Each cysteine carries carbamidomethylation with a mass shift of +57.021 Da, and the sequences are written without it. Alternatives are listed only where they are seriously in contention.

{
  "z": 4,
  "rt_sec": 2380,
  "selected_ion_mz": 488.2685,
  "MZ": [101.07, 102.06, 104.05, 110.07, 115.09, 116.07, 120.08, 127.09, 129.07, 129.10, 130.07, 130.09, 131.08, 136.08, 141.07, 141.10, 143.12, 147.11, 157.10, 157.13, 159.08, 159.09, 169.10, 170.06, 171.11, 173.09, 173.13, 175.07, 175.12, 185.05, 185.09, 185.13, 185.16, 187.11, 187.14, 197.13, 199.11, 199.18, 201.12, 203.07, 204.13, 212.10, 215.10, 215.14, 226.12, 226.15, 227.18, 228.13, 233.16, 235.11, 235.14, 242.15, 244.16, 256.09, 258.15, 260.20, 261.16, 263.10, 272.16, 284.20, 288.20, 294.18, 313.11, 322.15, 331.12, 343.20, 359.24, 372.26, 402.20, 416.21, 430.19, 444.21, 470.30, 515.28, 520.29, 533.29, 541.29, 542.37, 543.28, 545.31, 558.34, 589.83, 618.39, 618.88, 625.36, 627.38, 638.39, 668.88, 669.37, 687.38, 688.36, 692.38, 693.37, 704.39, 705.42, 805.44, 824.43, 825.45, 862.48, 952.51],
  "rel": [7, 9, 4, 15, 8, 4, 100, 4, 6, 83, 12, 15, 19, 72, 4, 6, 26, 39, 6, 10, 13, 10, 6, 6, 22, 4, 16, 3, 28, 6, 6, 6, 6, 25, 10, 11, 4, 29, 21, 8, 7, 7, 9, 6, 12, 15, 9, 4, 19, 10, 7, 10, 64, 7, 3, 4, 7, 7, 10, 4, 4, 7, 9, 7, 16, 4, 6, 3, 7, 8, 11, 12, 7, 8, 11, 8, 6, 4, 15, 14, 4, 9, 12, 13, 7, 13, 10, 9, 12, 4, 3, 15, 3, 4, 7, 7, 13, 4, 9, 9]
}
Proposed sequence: VN(deam)SAGIASALIQHEWKPK
Conf.: very high
Molecular formula: C88H140N24O26 | Error: +4.0 ppm | Matched intensity: 37% | Measured neutral mass: 1949.045 Da
Fragment annotation: 101.07 Imm-Q, 102.06 Imm-E, 110.07 Imm-H, 129.10 y(1)-18, 130.09 y(1)-17, 147.11 y(1), 159.09 Imm-W, 187.11 a(2), 215.10 b(2), 226.15 y(2)-18, 242.15 int. AGI, 244.16 y(2), 272.16 int. IAS, 331.12 int. N(deam)SAG, 343.20 int. IASA, 372.26 y(3), 402.20 a(5), 430.19 b(5), 515.28 a(6), 533.29 y(8)^2, 543.28 b(6), 558.34 y(4), 589.83 y(9)^2, 625.36 y(10)^2, 668.88 y(11)^2, 669.37 y(5)-18, 687.38 y(5), 688.36 b(14)-17^2, 704.39 y(12)^2, 824.43 y(6), 952.51 y(7)

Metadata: Species: Arabidopsis thaliana. The study asks how heat stress changes the nuclear proteome of Arabidopsis seedlings. Nuclei were isolated from 15-day-old Col-0 seedlings at 22 °C, after 37 °C for 4 h or 24 h, and after 24 h recovery at 22 °C, with three biological replicates each, and analysed by label-free quantification. Conditions of this sample: strain: Col-0; material: seedling nuclei; time: 15-day-old seedlings; medium: MS medium with 1% sucrose; extract: nuclear protein extract. Cleavage enzyme: trypsin. These spectra were measured on Q Exactive Plus.